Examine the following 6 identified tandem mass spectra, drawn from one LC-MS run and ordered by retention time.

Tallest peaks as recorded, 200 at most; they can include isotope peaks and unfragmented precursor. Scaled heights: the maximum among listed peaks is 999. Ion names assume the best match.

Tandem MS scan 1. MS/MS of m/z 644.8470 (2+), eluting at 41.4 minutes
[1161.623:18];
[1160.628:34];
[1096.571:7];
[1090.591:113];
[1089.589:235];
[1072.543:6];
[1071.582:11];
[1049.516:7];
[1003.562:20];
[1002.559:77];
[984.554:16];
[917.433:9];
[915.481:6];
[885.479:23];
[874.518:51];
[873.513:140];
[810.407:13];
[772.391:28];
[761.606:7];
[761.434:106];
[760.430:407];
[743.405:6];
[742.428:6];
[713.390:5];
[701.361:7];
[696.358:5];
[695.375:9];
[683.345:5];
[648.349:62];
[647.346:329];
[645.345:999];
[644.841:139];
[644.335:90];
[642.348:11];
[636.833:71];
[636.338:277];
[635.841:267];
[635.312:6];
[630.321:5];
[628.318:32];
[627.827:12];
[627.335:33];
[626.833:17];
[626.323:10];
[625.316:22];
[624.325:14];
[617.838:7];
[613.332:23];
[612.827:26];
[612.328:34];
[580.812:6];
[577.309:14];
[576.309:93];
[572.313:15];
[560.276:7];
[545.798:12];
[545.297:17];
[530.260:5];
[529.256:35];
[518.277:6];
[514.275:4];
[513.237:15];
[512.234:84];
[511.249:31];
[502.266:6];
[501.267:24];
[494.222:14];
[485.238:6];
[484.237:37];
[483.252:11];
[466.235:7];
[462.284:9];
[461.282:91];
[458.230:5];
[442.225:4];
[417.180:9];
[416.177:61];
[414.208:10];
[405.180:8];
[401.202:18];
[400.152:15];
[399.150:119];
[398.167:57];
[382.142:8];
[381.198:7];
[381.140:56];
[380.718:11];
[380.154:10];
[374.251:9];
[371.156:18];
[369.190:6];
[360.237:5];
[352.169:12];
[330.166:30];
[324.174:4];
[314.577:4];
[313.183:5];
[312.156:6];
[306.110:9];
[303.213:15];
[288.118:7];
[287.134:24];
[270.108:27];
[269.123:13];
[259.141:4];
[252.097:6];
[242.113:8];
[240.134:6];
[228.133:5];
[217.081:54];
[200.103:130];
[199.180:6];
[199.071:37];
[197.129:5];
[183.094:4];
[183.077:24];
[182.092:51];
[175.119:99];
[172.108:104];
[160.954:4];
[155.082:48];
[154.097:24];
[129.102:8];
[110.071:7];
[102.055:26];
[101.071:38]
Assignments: 175.12 (y1 +R) | 303.21 (y2 +K) | 374.25 (y3 +A) | 461.28 (y4 +S) | 576.31 (y5 +D) | 647.35 (y6 +A) | 324.17 (y6²⁺) | 760.43 (y7 +I) | 380.72 (y7²⁺) | 873.51 (y8 +I) | 1002.56 (y9 +E) | 1089.59 (y10 +S) | 545.30 (y10²⁺) | 1160.63 (y11 +A) | 580.81 (y11²⁺) | 200.10 (b2 +QA) | 287.13 (b3 +S) | 416.18 (b4 +E) | 529.26 (b5 +I) | 642.35 (b6 +I) | 630.32 (y6-NH3) | 743.41 (y7-NH3) | 984.55 (y9-H2O) | 1071.58 (y10-H2O) | 182.09 (b2-H2O) | 183.08 (b2-NH3) | 269.12 (b3-H2O) | 270.11 (b3-NH3) | 398.17 (b4-H2O) | 399.15 (b4-NH3) | 511.25 (b5-H2O) | 512.23 (b5-NH3) | 625.32 (b6-NH3) | 695.38 (b7-H2O) | 696.36 (b7-NH3) | 1096.57 (b11-H2O) | 101.07 (a1) | 172.11 (a2) | 259.14 (a3) | 501.27 (a5) | 635.84 (parent-H2O²⁺) | 636.34 (parent-NH3²⁺) | 644.84 (parent²⁺) | 199.07 (internal SE-H2O) | 217.08 (internal SE) | 288.12 (internal ASE) | 312.16 (internal SEI-H2O) | 330.17 (internal SEI) | 401.20 (internal ASEI) | 102.06 (E immonium) | 183.09 (b2-H2O+i) | 400.15 (b4-NH3+i) | 417.18 (b4+i) | 462.28 (y4+i) | 502.27 (a5+i) | 513.24 (b5-NH3+i) | 530.26 (b5+i) | 545.80 (y10²⁺+i) | 577.31 (y5+i) | 626.32 (b6-NH3+i) | 648.35 (y6+i) | 761.43 (y7+i) | 874.52 (y8+i) | 1003.56 (y9+i) | 1090.59 (y10+i) | 1161.62 (y11+i)
Candidate: QASEIIADSAKR, probability 99%
Likely also present: GTM[Oxidation]VLAEPDGRK, 2+, precursor 645.33. Ions: 306.11 (b3) | 360.24 (y3) | 405.18 (b4) | 572.31 (y5) | 701.36 (y6) | 772.39 (y7) | 885.48 (y8)

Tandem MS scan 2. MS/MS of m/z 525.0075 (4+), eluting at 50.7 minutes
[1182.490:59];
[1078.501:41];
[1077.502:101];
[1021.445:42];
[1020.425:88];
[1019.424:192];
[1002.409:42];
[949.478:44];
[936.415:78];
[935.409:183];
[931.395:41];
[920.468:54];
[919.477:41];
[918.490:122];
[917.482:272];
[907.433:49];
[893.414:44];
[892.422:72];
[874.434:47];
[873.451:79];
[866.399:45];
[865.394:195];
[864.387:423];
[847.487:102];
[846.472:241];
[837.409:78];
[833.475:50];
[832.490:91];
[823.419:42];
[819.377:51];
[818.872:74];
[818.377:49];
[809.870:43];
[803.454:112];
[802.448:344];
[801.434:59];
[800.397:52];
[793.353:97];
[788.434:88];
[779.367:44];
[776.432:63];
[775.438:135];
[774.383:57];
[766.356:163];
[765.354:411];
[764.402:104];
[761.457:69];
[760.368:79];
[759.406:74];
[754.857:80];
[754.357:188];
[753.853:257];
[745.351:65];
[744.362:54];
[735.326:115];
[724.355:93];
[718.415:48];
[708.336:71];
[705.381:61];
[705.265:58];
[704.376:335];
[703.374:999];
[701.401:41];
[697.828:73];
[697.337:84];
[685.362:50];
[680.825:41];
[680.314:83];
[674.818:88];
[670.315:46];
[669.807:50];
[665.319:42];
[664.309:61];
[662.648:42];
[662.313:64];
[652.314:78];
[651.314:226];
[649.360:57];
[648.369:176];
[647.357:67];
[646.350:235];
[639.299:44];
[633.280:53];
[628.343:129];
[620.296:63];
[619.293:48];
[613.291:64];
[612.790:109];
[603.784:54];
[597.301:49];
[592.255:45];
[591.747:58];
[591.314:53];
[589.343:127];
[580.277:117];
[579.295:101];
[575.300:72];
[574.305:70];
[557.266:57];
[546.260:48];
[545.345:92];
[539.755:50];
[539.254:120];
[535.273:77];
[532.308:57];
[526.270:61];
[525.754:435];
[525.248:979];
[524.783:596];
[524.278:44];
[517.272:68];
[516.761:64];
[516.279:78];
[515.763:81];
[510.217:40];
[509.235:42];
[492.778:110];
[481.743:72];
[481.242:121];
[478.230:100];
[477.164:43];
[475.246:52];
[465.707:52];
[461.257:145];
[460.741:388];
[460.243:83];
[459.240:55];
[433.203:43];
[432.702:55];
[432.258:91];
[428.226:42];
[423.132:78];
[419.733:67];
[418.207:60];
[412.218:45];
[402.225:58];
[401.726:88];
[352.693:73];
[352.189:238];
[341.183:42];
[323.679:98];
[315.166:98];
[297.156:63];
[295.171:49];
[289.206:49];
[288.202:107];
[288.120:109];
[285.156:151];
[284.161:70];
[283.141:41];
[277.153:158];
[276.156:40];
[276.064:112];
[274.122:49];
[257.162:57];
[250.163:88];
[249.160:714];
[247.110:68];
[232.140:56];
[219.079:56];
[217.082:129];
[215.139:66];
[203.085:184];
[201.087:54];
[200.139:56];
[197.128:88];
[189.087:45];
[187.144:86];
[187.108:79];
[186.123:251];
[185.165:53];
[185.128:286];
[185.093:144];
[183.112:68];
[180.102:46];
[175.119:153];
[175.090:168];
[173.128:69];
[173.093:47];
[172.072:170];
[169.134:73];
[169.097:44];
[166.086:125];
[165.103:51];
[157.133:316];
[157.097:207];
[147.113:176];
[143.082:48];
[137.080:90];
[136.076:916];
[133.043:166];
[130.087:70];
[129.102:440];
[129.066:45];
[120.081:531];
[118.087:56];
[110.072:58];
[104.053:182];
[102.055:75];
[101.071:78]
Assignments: 147.11 (y1 +K) | 276.16 (y2 +E) | 532.31 (y5 +AGK) | 589.34 (y6 +G) | 295.17 (y6²⁺) | 646.35 (y7 +G) | 323.68 (y7²⁺) | 703.37 (y8 +G) | 352.19 (y8²⁺) | 802.45 (y9 +V) | 401.73 (y9²⁺) | 917.48 (y10 +D) | 459.24 (y10²⁺) | 1077.50 (y11 +C[Carbamidomethyl]) | 539.25 (y11²⁺) | 612.79 (y12²⁺ +F) | 669.81 (y13²⁺ +N) | 753.85 (y15²⁺ +PA) | 818.38 (y16²⁺ +E) | 277.15 (b2 +LY) | 591.31 (b5 +GKE) | 759.41 (b7 +PA) | 873.45 (b8 +N) | 697.83 (b12²⁺) | 818.87 (b16²⁺) | 129.10 (y1-H2O) | 130.09 (y1-NH3) | 628.34 (y7-H2O) | 315.17 (y7-NH3²⁺) | 685.36 (y8-H2O) | 603.78 (y12-H2O²⁺) | 745.35 (y15-NH3²⁺) | 428.23 (b8-H2O²⁺) | 639.30 (b11-H2O²⁺) | 809.87 (b16-H2O²⁺) | 249.16 (a2) | 172.07 (internal GGG) | 257.16 (internal AGK) | 283.14 (internal PAN) | 412.22 (internal GKEP) | 423.13 (internal FC[Carbamidomethyl]D) | 478.23 (internal YGKE) | 705.27 (internal PANFC[Carbamidomethyl]D) | 102.06 (E immonium) | 120.08 (F immonium) | 133.04 (C(cam) immonium) | 136.08 (Y immonium) | 137.08 (Y immonium+i) | 250.16 (a2+i) | 352.69 (y8²⁺+i) | 402.23 (y9²⁺+i) | 539.76 (y11²⁺+i) | 613.29 (y12²⁺+i) | 647.36 (y7+i) | 704.38 (y8+i) | 705.38 (y8+2i) | 754.36 (y15²⁺+i) | 754.86 (y15²⁺+2i) | 803.45 (y9+i) | 819.38 (b16²⁺+i) | 918.49 (y10+i) | 1078.50 (y11+i)
Candidate: LYGKEPANFC[Carbamidomethyl]DVGGGAGKEK, probability 99%
Likely also present: MAAGETTVIR, 2+, precursor 524.78. Ions: 175.12 (y1) | 203.09 (b2) | 274.12 (b3) | 288.20 (y2) | 718.42 (y6) | 775.44 (y7) | 846.47 (y8) | 874.43 (b9)

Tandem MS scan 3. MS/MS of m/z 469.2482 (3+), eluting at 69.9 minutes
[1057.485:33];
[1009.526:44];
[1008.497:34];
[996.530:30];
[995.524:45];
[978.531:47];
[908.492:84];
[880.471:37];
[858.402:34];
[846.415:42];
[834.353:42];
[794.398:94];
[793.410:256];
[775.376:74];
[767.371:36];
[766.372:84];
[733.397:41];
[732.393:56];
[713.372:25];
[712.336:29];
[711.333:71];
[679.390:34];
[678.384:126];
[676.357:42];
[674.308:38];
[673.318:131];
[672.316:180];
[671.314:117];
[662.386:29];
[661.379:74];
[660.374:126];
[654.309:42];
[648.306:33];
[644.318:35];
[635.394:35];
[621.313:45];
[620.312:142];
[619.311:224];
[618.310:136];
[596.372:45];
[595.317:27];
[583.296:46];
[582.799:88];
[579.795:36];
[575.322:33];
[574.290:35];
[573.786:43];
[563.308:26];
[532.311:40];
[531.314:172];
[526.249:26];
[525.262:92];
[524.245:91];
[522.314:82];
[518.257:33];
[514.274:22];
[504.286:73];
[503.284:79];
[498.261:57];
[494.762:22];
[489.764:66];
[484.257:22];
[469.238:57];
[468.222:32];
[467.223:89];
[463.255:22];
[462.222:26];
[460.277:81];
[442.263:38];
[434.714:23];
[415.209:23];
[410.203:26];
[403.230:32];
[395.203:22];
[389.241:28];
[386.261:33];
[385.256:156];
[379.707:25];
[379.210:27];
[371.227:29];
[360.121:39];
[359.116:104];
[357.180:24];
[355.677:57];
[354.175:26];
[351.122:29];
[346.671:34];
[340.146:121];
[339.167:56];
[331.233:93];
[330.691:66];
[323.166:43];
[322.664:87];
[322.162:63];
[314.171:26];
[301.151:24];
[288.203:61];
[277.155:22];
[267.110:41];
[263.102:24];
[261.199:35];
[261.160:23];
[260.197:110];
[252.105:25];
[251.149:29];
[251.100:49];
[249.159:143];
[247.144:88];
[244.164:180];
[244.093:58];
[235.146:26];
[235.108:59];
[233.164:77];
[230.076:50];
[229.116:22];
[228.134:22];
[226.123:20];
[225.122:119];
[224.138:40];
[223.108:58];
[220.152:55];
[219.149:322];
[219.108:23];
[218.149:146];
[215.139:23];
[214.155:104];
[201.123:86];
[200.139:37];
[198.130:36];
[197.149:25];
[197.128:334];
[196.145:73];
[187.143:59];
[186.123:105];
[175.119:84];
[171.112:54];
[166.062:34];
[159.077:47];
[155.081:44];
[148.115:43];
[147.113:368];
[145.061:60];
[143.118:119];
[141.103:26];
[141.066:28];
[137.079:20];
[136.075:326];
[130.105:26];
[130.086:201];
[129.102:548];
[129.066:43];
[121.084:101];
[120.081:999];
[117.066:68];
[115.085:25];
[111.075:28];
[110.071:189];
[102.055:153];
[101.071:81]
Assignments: 147.11 (y1 +K) | 218.15 (y2 +A) | 331.23 (y3 +L) | 460.28 (y4 +E) | 531.31 (y5 +A) | 678.38 (y6 +F) | 793.41 (y7 +D) | 978.53 (y9 +GK) | 489.76 (y9²⁺) | 582.80 (y11²⁺ +DA) | 357.18 (b3 +QLD) | 129.10 (y1-H2O) | 130.09 (y1-NH3) | 200.14 (y2-H2O) | 201.12 (y2-NH3) | 442.26 (y4-H2O) | 660.37 (y6-H2O) | 330.69 (y6-H2O²⁺) | 573.79 (y11-H2O²⁺) | 224.14 (b2-H2O) | 225.12 (b2-NH3) | 339.17 (b3-H2O) | 340.15 (b3-NH3) | 410.20 (b4-H2O) | 467.22 (b5-H2O) | 595.32 (b6-H2O) | 711.33 (b7-NH3) | 355.68 (b7-H2O²⁺) | 858.40 (b8-NH3) | 1057.49 (b10-H2O) | 101.07 (a1) | 214.16 (a2) | 244.09 (internal DAG) | 301.15 (internal GKD) | 314.17 (internal AEL) | 102.06 (E immonium) | 120.08 (F immonium) | 121.08 (F immonium+i) | 130.11 (y1-H2O+i) | 148.12 (y1+i) | 468.22 (b5-H2O+i) | 574.29 (y11-H2O²⁺+i) | 583.30 (y11²⁺+i) | 661.38 (y6-H2O+i) | 662.39 (y6-H2O+2i) | 679.39 (y6+i) | 712.34 (b7-NH3+i)
Candidate: QLDAGKDFAELAK, probability 99%
Likely also present: SGIHEFIDNEIK, 3+, precursor 467.90. Ions: 145.06 (b2) | 260.20 (y2) | 389.24 (y3) | 395.20 (b4) | 503.28 (y4) | 524.25 (b5) | 618.31 (y5) | 671.31 (b6)

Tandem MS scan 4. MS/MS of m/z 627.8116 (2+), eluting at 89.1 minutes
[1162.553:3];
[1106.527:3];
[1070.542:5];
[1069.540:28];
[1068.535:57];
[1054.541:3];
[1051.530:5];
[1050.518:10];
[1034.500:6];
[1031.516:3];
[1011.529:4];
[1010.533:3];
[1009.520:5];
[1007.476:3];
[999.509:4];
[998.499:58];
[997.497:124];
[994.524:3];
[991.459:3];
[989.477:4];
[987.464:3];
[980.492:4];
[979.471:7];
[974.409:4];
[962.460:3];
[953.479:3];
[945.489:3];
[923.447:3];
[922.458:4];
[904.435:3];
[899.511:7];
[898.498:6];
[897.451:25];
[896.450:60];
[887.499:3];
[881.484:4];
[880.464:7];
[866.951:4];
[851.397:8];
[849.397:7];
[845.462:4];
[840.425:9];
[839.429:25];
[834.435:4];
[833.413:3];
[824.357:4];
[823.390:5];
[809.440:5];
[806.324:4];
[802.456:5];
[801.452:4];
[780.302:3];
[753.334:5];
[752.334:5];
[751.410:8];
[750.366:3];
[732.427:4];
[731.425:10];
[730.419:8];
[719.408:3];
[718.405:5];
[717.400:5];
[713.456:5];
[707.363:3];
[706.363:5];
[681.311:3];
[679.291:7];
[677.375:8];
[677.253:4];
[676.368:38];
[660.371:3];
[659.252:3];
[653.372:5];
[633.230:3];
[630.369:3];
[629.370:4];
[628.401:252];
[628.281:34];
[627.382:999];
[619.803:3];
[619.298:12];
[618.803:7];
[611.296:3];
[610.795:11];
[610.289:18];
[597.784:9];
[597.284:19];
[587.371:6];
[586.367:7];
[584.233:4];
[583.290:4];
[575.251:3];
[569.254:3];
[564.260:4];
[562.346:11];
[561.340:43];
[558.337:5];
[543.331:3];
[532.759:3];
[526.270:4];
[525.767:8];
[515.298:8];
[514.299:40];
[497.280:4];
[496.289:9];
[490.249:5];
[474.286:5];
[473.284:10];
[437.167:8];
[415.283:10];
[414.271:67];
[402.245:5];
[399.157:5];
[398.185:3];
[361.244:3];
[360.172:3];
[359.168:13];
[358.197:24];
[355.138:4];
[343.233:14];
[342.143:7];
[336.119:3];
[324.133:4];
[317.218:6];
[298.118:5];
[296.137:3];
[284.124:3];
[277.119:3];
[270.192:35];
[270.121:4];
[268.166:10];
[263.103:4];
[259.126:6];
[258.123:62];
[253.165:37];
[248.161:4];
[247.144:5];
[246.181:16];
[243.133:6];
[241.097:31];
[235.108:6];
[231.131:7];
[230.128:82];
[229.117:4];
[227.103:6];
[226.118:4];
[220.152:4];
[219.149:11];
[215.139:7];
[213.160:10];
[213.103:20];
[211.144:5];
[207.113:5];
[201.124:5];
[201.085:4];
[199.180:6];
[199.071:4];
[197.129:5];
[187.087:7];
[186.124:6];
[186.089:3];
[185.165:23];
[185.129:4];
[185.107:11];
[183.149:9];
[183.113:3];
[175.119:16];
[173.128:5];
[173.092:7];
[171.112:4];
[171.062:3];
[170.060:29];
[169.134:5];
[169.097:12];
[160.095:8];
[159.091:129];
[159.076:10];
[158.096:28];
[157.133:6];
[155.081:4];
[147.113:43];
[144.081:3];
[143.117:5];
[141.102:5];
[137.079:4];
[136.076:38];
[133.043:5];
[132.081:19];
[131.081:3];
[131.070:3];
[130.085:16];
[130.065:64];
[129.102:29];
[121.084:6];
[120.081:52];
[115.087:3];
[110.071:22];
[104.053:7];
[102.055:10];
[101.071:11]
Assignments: 147.11 (y1 +K) | 246.18 (y2 +V) | 317.22 (y3 +A) | 414.27 (y4 +P) | 561.34 (y5 +F) | 676.37 (y6 +D) | 839.43 (y7 +Y) | 896.45 (y8 +G) | 997.50 (y9 +T) | 1068.54 (y10 +A) | 258.12 (b2 +WA) | 359.17 (b3 +T) | 129.10 (y1-H2O) | 130.09 (y1-NH3) | 490.25 (y9-H2O²⁺) | 1050.52 (y10-H2O) | 525.77 (y10-H2O²⁺) | 398.19 (b4-H2O) | 230.13 (a2) | 618.80 (parent-H2O²⁺) | 619.30 (parent-NH3²⁺) | 131.08 (internal TG-CO) | 141.10 (internal PA-CO) | 143.12 (internal AV-CO) | 155.08 (internal AT-H2O) | 159.08 (internal TG) | 169.10 (internal PA) | 171.11 (internal AV) | 173.09 (internal AT) | 235.11 (internal DF-CO) | 263.10 (internal DF) | 268.17 (internal PAV) | 336.12 (internal GYD) | 437.17 (internal TGYD) | 120.08 (F immonium) | 136.08 (Y immonium) | 159.09 (W immonium) | 121.08 (F immonium+i) | 137.08 (Y immonium+i) | 160.10 (W immonium+i) | 231.13 (a2+i) | 259.13 (b2+i) | 360.17 (b3+i) | 526.27 (y10-H2O²⁺+i) | 562.35 (y5+i) | 619.80 (parent-NH3²⁺+i) | 677.38 (y6+i) | 897.45 (y8+i) | 998.50 (y9+i) | 999.51 (y9+2i) | 1051.53 (y10-H2O+i) | 1069.54 (y10+i) | 1070.54 (y10+2i)
Candidate: WATGYDFPAVK, probability 99%
Likely also present: FVFESAQGNPATAAQIAR, 3+, precursor 626.66. Ions: 175.12 (y1) | 247.14 (b2) | 558.34 (y5) | 610.29 (b5) | 629.37 (y6) | 730.42 (y7) | 801.45 (y8)

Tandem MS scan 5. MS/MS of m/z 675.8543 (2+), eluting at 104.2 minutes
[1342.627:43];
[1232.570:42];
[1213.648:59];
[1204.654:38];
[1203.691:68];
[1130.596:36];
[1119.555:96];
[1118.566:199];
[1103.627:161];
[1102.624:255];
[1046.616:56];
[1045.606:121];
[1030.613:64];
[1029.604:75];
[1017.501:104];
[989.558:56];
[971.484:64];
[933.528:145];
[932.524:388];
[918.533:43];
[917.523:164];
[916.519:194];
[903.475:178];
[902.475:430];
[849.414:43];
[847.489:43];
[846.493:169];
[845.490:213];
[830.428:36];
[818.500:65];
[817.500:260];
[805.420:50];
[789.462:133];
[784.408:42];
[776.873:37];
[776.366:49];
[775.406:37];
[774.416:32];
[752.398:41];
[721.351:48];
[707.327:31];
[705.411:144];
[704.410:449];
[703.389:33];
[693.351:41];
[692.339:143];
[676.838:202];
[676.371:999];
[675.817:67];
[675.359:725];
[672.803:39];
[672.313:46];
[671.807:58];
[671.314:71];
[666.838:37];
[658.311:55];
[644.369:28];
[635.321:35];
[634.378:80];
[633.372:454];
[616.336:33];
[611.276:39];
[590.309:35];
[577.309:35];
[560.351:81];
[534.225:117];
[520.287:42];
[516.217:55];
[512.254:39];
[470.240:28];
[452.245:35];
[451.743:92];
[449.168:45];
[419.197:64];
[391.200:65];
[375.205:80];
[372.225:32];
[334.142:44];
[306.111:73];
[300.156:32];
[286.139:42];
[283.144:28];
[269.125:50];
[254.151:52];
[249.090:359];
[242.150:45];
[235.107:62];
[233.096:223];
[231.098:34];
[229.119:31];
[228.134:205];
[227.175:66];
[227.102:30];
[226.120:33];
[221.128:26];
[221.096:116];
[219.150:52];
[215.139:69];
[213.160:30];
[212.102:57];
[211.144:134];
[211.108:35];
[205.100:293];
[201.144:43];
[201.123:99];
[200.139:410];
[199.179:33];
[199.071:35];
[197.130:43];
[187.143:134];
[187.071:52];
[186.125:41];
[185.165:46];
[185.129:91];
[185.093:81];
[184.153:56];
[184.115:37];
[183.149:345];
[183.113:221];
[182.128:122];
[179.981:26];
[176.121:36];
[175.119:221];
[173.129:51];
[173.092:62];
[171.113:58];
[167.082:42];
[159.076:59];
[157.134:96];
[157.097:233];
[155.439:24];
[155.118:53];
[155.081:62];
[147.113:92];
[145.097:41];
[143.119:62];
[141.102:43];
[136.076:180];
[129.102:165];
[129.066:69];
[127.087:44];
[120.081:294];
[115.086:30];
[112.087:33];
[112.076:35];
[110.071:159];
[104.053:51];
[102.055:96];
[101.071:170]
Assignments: 175.12 (y1 +R) | 633.37 (y5) | 704.41 (y6 +A) | 817.50 (y7 +I) | 932.52 (y8 +D) | 1045.61 (y9 +L) | 1102.62 (y10 +G) | 1203.69 (y11 +T) | 249.09 (b2 +M[Oxidation]T) | 306.11 (b3 +G) | 419.20 (b4 +L) | 534.23 (b5 +D) | 185.09 (b2-CH4SO) | 516.22 (b5-H2O) | 221.10 (a2) | 391.20 (a4) | 286.14 (internal GLD) | 300.16 (internal DIA) | 104.05 (M immonium) | 112.09 (R-NH3 immonium) | 120.08 (F immonium) | 176.12 (y1+i) | 634.38 (y5+i) | 705.41 (y6+i) | 818.50 (y7+i) | 933.53 (y8+i) | 1046.62 (y9+i) | 1103.63 (y10+i)
Candidate: M[Oxidation]TGLDIAPTFIR, probability 99%

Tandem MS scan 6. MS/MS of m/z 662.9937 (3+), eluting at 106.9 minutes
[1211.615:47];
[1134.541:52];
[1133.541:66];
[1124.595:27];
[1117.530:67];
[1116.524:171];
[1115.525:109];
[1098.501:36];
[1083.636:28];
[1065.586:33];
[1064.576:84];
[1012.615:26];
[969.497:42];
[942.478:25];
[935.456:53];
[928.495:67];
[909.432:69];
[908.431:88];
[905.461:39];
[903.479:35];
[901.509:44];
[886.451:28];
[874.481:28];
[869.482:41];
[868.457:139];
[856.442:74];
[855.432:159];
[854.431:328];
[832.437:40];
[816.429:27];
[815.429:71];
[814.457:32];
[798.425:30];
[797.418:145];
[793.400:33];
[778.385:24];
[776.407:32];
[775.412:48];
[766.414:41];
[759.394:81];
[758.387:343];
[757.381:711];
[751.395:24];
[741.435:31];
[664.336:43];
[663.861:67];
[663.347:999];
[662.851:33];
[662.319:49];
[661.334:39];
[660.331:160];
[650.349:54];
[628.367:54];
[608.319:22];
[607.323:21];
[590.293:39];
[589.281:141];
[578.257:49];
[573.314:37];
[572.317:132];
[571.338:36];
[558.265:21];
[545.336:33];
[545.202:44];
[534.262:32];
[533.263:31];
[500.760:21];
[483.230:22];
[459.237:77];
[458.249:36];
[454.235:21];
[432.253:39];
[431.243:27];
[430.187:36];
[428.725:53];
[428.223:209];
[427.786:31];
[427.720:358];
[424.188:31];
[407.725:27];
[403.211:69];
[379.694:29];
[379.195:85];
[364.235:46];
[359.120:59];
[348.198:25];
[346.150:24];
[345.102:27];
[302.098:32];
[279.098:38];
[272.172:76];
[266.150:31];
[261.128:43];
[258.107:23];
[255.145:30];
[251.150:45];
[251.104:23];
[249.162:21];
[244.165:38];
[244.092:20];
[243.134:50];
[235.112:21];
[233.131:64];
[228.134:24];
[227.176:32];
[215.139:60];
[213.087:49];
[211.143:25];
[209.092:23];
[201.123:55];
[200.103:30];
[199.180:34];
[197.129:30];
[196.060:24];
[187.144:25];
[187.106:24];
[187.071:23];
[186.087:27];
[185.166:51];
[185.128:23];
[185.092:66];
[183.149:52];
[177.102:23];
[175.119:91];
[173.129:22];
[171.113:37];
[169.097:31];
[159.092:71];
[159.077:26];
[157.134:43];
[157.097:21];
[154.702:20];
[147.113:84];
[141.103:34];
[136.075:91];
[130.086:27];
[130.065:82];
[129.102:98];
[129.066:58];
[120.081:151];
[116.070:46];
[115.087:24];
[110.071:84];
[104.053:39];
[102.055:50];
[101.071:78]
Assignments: 175.12 (y1 +R) | 272.17 (y2 +P) | 403.21 (y3 +M) | 589.28 (y4 +W) | 660.33 (y5 +A) | 757.38 (y6 +P) | 379.20 (y6²⁺) | 854.43 (y7 +P) | 427.72 (y7²⁺) | 578.26 (y10²⁺ +ADD) | 775.41 (b6) | 832.44 (b7 +G) | 903.48 (b8 +A) | 1133.54 (b10 +DD) | 255.15 (y2-NH3) | 209.09 (b2-NH3) | 346.15 (b3-NH3) | 458.25 (b4-H2O) | 459.24 (b4-NH3) | 571.34 (b5-H2O) | 572.32 (b5-NH3) | 815.43 (b7-NH3) | 407.73 (b7-H2O²⁺) | 886.45 (b8-NH3) | 500.76 (b9-H2O²⁺) | 1115.53 (b10-H2O) | 1116.52 (b10-NH3) | 558.27 (b10-H2O²⁺) | 101.07 (a1) | 129.07 (internal GA) | 141.10 (internal PA-CO) | 159.08 (internal AD-CO) | 169.10 (internal PA) | 185.09 (internal DP-CO) | 187.07 (internal AD) | 199.18 (internal LI-CO) | 213.09 (internal DP) | 227.18 (internal LI) | 244.09 (internal GAD) | 251.15 (internal HL) | 266.15 (internal PPA) | 302.10 (internal ADD) | 359.12 (internal GADD) | 364.24 (internal HLI) | 104.05 (M immonium) | 110.07 (H immonium) | 159.09 (W immonium) | 379.69 (y6²⁺+i) | 428.22 (y7²⁺+i) | 428.73 (y7²⁺+2i) | 661.33 (y5+i) | 758.39 (y6+i) | 759.39 (y6+2i) | 816.43 (b7-NH3+i) | 855.43 (y7+i) | 856.44 (y7+2i) | 1117.53 (b10-NH3+i) | 1134.54 (b10+i)
Candidate: QPHLIWGADDPPAWMPR, probability 99%

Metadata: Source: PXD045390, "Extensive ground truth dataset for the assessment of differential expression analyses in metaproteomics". The protein sample was treated with trypsin for digestion. Mass spectrometer Orbitrap Exploris 480, fragmentation HCD.